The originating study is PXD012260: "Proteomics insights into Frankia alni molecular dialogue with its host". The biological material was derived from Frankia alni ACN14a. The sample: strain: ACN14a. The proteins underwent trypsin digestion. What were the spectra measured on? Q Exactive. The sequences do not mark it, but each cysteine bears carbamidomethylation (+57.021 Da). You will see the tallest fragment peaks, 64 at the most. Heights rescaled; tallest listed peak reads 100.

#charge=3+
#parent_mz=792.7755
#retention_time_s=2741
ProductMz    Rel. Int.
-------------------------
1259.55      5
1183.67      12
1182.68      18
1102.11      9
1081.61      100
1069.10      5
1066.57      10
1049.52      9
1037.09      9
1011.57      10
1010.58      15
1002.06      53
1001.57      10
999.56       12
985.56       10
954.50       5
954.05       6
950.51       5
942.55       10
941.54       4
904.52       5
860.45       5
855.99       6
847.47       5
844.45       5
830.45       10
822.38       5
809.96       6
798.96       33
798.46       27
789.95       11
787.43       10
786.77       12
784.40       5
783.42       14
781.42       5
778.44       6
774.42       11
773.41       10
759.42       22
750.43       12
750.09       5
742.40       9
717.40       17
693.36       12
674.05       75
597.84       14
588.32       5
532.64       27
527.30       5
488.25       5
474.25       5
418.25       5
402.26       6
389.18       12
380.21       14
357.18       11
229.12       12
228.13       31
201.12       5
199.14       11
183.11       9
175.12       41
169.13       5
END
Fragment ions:
* 175.12 = y_1 +R
* 759.42 = y_7
* 380.21 = y_7^2
* 830.45 = y_8 +A
* 1182.68 = y_12
* 798.46 = y_15^2 +TRR
* 855.99 = y_16^2 +D
* 1010.58 = y_19^2 +PVL
* 228.13 = b_3 +GAV
* 357.18 = b_4 +E
* 781.42 = b_8
* 597.84 = b_11^2 +TRR
* 717.40 = b_14^2 +PAA
* 999.56 = b_20^2
* 742.40 = y_7-NH3
* 789.95 = y_15-NH3^2
* 847.47 = y_16-NH3^2
* 1001.57 = y_19-H2O^2
* 1002.06 = y_19-NH3^2
* 1066.57 = y_20-NH3^2
* 786.77 = parent-H2O^3
* 201.12 = int. VE-CO
* 229.12 = int. VE
* 488.25 = int. PSVFG
* 798.96 = y_15^2 isotope
Likeliest peptide: GAVEPVLDTRRPAAIAPPSVFGR - 0.90
PTMs: none
Formula: C106H174N32O30
Calculated mass: 2375.3074 Da
Backbone bonds with an ion: 10 of 22